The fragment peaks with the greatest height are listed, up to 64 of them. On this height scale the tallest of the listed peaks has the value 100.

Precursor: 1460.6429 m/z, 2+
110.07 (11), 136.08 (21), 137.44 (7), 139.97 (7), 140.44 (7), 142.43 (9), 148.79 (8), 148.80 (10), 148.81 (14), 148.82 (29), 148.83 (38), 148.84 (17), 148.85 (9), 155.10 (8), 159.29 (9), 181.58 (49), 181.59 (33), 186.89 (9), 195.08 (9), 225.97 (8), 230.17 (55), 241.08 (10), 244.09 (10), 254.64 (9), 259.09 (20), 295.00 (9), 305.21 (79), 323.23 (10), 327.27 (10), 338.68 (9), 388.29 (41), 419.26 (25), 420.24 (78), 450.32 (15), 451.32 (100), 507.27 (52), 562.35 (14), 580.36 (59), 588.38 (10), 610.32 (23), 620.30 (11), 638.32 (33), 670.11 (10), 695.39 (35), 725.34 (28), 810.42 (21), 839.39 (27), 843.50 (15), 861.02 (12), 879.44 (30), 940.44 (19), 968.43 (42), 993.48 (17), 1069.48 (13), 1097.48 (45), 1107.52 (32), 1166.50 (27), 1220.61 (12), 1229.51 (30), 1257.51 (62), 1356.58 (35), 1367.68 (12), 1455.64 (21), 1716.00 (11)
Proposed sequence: [TMTpro]-DSMSNEEC[Carbamidomethyl]VVFINNS[Phospho]DDEK[TMTpro]
How sure: 0.99
Theoretical neutral mass: 2919.2801 Da
Precursor error: -3.0 ppm
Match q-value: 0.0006
Protein: RAVE complex protein Rav1 C-terminal domain-containing protein (PF3D7_0804500, A0A143ZZV5)
Order not fixed by the main ion series: F11-S15
What each peak is:
110.07 11 unknown
136.08 21 unknown
137.44 7 unknown
139.97 7 unknown
140.44 7 unknown
142.43 9 unknown
148.79 8 unknown
148.80 10 unknown
148.81 14 unknown
148.82 29 unknown
148.83 38 unknown
148.84 17 unknown
148.85 9 unknown
155.10 8 unknown
159.29 9 unknown
181.58 49 unknown
181.59 33 unknown
186.89 9 unknown
195.08 9 unknown
225.97 8 unknown
230.17 55 unknown
241.08 10 internal EE-H2O
244.09 10 internal NE
254.64 9 unknown
259.09 20 internal EE
295.00 9 unknown
305.21 79 intact tag
323.23 10 unknown
327.27 10 unknown
338.68 9 unknown
388.29 41 unknown
419.26 25 unknown
420.24 78 b1
450.32 15 unknown
451.32 100 y1
507.27 52 b2
562.35 14 y2-H2O
580.36 59 y2
588.38 10 unknown
610.32 23 a3
620.30 11 b3-H2O
638.32 33 b3
670.11 10 unknown
695.39 35 y3
725.34 28 b4
810.42 21 y4
839.39 27 b5
843.50 15 unknown
861.02 12 unknown
879.44 30 y5-H3PO4
940.44 19 a6
968.43 42 b6
993.48 17 y6-H3PO4
1069.48 13 a7
1097.48 45 b7
1107.52 32 y7-H3PO4
1166.50 27 unknown
1220.61 12 y8-H3PO4
1229.51 30 a8
1257.51 62 b8
1356.58 35 b9
1367.68 12 y9-H3PO4
1455.64 21 b10
1716.00 11 unknown

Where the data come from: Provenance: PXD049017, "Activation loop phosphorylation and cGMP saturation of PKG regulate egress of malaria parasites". Sample: Plasmodium falciparum 3D7. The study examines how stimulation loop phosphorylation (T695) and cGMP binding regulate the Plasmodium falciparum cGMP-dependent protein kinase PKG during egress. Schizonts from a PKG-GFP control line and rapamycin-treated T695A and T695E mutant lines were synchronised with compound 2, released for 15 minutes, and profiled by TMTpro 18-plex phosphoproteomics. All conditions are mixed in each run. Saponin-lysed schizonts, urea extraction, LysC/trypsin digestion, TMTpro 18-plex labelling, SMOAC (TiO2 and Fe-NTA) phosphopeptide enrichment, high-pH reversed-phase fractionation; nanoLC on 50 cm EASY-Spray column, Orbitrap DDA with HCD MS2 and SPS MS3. The sample: strain: 3D7; material: schizonts; treatment: compound 2 for 2 h then washout for 15 min; extract: phosphopeptides (SMOAC TiO2 and Fe-NTA), high pH reversed-phase fraction; tmt mix: PKG-GFP control, pkg T695A and pkg T695E lines (rapamycin treated), 3 biological x 2 technical replicates; fraction: 4. Protease: trypsin. Fragment spectra were generated by HCD and measured on Orbitrap Eclipse.